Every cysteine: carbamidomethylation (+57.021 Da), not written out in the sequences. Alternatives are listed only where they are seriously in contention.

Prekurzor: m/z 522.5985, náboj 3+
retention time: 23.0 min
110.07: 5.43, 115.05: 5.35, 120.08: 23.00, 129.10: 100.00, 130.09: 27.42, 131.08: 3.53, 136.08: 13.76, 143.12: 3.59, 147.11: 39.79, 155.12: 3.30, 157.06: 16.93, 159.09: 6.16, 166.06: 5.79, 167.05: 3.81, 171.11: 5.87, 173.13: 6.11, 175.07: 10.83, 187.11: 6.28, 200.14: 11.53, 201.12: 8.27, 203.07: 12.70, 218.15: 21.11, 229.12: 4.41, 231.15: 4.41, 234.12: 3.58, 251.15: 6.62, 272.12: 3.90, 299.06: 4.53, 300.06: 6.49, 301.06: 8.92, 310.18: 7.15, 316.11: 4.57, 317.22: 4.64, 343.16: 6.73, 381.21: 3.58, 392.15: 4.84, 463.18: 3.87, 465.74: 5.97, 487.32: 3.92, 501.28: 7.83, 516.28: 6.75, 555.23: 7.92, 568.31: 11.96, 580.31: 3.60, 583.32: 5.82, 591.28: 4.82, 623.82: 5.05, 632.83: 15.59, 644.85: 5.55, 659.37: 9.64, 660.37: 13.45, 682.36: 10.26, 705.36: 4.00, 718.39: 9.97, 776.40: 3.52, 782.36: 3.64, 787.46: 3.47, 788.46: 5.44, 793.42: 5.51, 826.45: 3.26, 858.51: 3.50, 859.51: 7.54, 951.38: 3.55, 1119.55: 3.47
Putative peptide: SDVETTLRGPEAYK, fairly high, 90%
Elemental formula: C67H108N18O25
Calculated monoisotopic mass: 1564.7733 Da
Mass error: +0.2 ppm
Bonds covered: 6 of 13
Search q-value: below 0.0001
Precursor neutral mass: 1564.774 Da
Assigned peaks: y1 at 147.11, y2 at 310.18, y3 at 381.21, y10++ at 568.31, y11++ at 632.83, y12++ at 682.36, b2 at 203.07, y1-H2O at 129.10, y1-NH3 at 130.09, y11-H2O++ at 623.82, a2 at 175.07, immonium Y at 136.08
Apparently also in the isolation window: KFEDAIAKGDVAVAK, charge 3, m/z 521.29; its peaks: y2 at 218.15, y3 at 317.22, y5 at 487.32, b5 at 591.28, y7 at 659.37, y8 at 787.46, y9 at 858.51

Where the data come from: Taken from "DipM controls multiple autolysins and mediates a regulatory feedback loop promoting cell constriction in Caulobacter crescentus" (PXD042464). The sample was prepared from Caulobacter vibrioides. The sample: strain: NA1000 derivative; material: cells; extract: anti-FLAG co-immunoprecipitation after formaldehyde crosslinking. Protein cleavage by trypsin. MS2 spectra: HCD, acquired on Q Exactive Plus.